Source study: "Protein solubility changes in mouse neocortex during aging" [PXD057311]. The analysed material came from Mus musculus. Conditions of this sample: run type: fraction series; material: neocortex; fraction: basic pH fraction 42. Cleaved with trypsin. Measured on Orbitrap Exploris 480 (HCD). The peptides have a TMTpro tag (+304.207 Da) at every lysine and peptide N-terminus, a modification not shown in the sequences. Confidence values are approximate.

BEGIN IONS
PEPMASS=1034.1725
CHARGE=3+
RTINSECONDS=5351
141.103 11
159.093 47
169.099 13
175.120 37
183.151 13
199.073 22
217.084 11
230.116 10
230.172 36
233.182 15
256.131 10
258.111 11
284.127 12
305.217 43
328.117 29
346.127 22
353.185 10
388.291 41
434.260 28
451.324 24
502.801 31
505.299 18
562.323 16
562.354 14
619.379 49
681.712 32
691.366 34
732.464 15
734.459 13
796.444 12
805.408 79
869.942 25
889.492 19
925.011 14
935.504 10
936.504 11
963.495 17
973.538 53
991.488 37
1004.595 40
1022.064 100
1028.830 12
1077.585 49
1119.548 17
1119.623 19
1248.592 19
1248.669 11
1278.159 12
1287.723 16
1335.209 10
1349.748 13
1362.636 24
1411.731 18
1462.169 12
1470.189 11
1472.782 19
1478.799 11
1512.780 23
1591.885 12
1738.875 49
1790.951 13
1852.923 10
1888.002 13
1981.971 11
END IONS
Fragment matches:
| m/z | ion |
|---|---|
| 159.093 | imm W |
| 175.120 | y1 |
| 258.111 | internal-AGE |
| 305.217 | tag ion |
| 434.260 | b1 |
| 502.801 | y5++ |
| 505.299 | b2 |
| 562.323 | b3 |
| 691.366 | b4 |
| 805.408 | b5 |
| 869.942 | y11++ |
| 963.495 | a6 |
| 991.488 | b6 |
| 1004.595 | y5 |
| 1119.548 | b7 |
| 1119.623 | y6 |
| 1248.592 | b8 |
| 1248.669 | y7 |
| 1362.636 | b9 |
| 1411.731 | y8 |
| 1512.780 | y9 |
| 1738.875 | y11 |
| 1852.923 | y12 |
| 1981.971 | y13 |
Best candidate: EAGENWQENPETYEDSFYKR
Confidence: 99%
Modified residues: only the fixed ones
Elemental formula: C125[13C]14H200N30[15N]4O46
Calculated monoisotopic mass: 3099.4707 Da
Backbone bonds with an ion: 15 of 19
Protein: Voltage-dependent calcium channel subunit alpha-2/delta-1 (Cacna2d1, O08532)
Taxon: Mus musculus
Neutral mass: 3099.496 Da
Order taken from the database: P10-E11, S16-K19